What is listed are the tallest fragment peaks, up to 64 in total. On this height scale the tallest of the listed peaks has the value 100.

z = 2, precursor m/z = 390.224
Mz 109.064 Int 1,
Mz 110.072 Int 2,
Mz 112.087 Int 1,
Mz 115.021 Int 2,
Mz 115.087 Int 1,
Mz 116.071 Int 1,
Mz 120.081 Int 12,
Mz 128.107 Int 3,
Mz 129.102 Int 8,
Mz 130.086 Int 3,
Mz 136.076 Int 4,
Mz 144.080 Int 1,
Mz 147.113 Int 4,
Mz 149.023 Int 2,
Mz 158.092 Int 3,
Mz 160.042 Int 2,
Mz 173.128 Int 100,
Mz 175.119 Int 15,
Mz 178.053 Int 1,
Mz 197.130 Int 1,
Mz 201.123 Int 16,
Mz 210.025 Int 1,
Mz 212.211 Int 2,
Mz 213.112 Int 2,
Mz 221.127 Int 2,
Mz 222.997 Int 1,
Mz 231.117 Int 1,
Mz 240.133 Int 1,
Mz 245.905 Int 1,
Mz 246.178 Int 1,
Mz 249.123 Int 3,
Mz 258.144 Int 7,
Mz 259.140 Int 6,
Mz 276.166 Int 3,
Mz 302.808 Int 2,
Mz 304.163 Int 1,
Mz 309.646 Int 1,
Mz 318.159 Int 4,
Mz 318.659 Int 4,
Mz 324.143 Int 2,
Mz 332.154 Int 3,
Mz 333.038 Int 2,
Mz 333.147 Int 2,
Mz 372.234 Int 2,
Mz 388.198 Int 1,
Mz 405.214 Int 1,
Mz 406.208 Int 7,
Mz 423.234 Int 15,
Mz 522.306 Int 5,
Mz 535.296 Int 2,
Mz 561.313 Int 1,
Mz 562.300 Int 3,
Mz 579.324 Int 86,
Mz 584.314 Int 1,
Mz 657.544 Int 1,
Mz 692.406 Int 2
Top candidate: SLGVFTR (confidence 0.99)
PTMs: none
Calculated monoisotopic mass: 778.4337 Da
Explained intensity: 79%
Observed mass: 778.433 Da
Order not fixed by the main ion series: none
What each peak is:
| m/z | ion |
|---|---|
| 173.128 | a2 |
| 579.324 | y5 |
| 201.123 | b2 |
| 423.234 | y3 |
| 175.119 | y1 |
| 120.081 | F immonium |
| 258.144 | b3 |
| 406.208 | y3-NH3 |
| 259.140 | y2-NH3 |
| 522.306 | y4 |
| 158.092 | y1-NH3 |
| 249.123 | int. FT |
| 562.300 | y5-NH3 |
| 276.166 | y2 |
| 221.127 | int. FT-CO |
| 692.406 | y6 |
| 561.313 | y5-H2O |
| 405.214 | int. GVFT |
| 240.133 | b3-H2O |
| 304.163 | int. GVF |
| 112.087 | R-NH3 immonium |

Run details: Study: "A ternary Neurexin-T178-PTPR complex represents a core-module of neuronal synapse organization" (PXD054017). Species listed for the study: Mus musculus and Rattus norvegicus. Cleaved with trypsin.